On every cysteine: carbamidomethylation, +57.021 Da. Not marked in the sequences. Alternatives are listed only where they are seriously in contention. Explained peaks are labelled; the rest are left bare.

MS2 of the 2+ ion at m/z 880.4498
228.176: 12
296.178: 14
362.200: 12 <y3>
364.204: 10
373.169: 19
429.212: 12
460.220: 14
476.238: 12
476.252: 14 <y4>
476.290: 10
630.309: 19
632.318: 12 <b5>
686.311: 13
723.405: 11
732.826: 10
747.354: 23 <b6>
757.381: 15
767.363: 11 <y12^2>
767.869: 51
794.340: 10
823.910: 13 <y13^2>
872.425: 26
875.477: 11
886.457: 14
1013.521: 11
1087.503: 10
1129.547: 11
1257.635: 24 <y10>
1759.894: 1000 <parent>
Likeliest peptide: IIFEEDKYFVNNTK
Est. probability: 0.90
Next best: none
Elemental formula: C82H122N18O25
Calculated mass: 1758.8829 Da
Explained intensity: 78%
Observed mass: 1758.885 Da

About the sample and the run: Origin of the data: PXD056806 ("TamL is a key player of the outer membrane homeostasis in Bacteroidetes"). The sample was obtained from Flavobacterium johnsoniae. Recorded for this sample: medium: CYE medium. The peptides result from digestion with trypsin. For these measurements the instrument was timsTOF Pro.